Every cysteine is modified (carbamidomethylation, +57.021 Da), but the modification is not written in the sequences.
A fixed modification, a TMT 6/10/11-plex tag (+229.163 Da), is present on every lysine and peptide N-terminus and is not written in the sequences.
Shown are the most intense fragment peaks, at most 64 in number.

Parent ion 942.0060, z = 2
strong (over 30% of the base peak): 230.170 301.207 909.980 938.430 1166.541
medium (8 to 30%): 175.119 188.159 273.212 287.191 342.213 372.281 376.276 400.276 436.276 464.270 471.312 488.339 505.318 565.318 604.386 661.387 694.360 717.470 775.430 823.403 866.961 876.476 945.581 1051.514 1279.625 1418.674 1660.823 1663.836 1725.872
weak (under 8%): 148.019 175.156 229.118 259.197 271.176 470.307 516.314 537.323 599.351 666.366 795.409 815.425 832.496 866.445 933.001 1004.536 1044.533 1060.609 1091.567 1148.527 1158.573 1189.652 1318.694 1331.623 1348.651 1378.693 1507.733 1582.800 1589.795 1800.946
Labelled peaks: 229.118 -> int. DL; 230.170 -> intact tag; 273.212 -> a(1); 301.207 -> b(1); 376.276 -> y(1); 436.276 -> a(2); 464.270 -> b(2); 505.318 -> y(2); 537.323 -> a(3); 565.318 -> b(3); 604.386 -> y(3); 666.366 -> a(4); 694.360 -> b(4); 717.470 -> y(4); 795.409 -> a(5); 823.403 -> b(5); 832.496 -> y(5); 933.001 -> prec-H2O 2+; 938.430 -> b(6); 945.581 -> y(6); 1051.514 -> b(7); 1060.609 -> y(7); 1148.527 -> b(8)-H2O; 1166.541 -> b(8); 1189.652 -> y(8); 1279.625 -> b(9); 1318.694 -> y(9); 1378.693 -> b(10); 1507.733 -> b(11); 1582.800 -> y(11)
Sequences that fit:
1. AYTEEDLDLVEK, 0.99
Elemental formula: C78[13C]8H137N15[15N]2O29
Mass error: -0.1 ppm
Matched intensity: 56%
Bond coverage: 11 of 11
Protein: C-1-tetrahydrofolate synthase, cytoplasmic (Mthfd1, Q922D8)
Position in protein: 722-733
Species: Mus musculus
Observed mass: 1881.997 Da
Order not fixed by the main ion series: none

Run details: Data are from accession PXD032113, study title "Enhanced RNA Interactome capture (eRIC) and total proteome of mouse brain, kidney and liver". The analysed material came from Mus musculus. Conditions of this sample: strain: C57BL/6J; genotype: wild type. The digestion used trypsin. Data were collected on Orbitrap Fusion Lumos.